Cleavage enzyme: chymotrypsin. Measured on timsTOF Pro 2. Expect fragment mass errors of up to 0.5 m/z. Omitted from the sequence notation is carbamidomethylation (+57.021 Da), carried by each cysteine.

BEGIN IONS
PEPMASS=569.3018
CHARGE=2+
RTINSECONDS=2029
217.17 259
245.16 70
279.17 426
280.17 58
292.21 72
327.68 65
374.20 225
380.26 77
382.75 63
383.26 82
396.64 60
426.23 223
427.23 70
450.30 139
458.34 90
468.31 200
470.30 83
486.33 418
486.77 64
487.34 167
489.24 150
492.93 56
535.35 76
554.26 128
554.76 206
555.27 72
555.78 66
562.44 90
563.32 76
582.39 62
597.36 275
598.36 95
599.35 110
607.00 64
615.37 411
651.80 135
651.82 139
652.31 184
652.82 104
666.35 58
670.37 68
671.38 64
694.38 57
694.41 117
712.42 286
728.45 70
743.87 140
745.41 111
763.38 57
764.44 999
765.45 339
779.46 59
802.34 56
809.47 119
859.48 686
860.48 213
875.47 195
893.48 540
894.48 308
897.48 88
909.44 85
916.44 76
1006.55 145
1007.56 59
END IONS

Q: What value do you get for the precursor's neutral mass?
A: The expression (m/z − 1.00728) × 2 evaluates to 1136.589 Da.

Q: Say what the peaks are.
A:
m/z 279.17: y2
m/z 426.23: y3
m/z 764.44: y6
m/z 382.75: y6++
m/z 893.48: y7
m/z 1006.55: y8
m/z 245.16: b2
m/z 374.20: b3
m/z 599.35: b5
m/z 712.42: b6
m/z 859.48: b7
m/z 875.47: y7-H2O
m/z 582.39: b5-NH3
m/z 694.41: b6-H2O
m/z 217.17: a2
m/z 427.23: y3 isotope
m/z 765.45: y6 isotope
m/z 860.48: b7 isotope
m/z 894.48: y7 isotope
m/z 1007.56: y8 isotope

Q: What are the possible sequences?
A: MLEPKIFPY, firm

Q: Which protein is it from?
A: Actin-binding LIM protein 1 (ABLIM1, O14639), residues 710 to 718.